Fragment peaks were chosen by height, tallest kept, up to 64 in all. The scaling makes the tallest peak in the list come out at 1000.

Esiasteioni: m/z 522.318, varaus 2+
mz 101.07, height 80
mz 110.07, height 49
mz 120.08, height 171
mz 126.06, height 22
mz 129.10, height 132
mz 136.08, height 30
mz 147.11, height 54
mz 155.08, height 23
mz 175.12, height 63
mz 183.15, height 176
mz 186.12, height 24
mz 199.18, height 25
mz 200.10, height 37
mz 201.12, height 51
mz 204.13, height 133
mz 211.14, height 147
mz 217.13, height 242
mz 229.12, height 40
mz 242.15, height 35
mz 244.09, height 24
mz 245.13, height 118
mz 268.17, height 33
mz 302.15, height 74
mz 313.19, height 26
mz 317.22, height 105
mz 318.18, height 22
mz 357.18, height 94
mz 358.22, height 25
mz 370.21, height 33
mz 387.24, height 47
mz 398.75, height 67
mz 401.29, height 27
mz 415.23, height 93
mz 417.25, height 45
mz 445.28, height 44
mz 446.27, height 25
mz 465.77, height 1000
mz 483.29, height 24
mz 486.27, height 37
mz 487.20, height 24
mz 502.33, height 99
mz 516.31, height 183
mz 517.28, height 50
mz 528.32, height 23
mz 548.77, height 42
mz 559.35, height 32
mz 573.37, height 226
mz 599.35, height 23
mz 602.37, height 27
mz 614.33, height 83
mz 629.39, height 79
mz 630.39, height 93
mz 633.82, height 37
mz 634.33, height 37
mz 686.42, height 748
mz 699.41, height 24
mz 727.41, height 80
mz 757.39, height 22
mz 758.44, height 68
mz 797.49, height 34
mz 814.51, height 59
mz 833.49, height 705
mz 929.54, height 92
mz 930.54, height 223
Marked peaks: imm Q at 101.07; imm F at 120.08; y1-H2O+ at 129.10; y1+ at 147.11; a2+ at 183.15; y2-H2O+ at 186.12; int. AQ at 200.10; y2+ at 204.13; b2+ at 211.14; int. PF-CO at 217.13; int. QI at 242.15; int. PF at 245.13; int. PFG at 302.15; int. IAQ at 313.19; y3+ at 317.22; int. FGI at 318.18; b3+ at 358.22; int. GIAQ at 370.21; a4+ at 387.24; b4+ at 415.23; y8++ at 417.25; y4+ at 445.28; y9++ at 465.77; int. PFGIA at 486.27; y5+ at 516.31; b5+ at 528.32; b6+ at 599.35; int. PFGIAQ at 614.33; y6+ at 629.39; y7+ at 686.42; b7+ at 727.41; y8+ at 833.49; y9+ at 930.54
Putative peptide: LPFGIAQIGK
Confidence in the match: 0.99
PTMs: none
Chemical formula: C50H82N12O12
Cleavages seen: 9 of 9
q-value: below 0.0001
Protein: glycine--tRNA ligase (Amuc_1774, B2UMN6)
Residues the ladder does not order: none

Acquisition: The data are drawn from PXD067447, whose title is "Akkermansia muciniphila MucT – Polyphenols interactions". Source species: Akkermansia muciniphila ATCC BAA-835. The sample: strain: MucT (ATCC BAA-835); material: cells; medium: basal medium; treatment: vehicle control; time: 12 h. Enzyme used for proteolysis: trypsin. The instrument was Orbitrap Exploris 480, and the fragmentation method was HCD.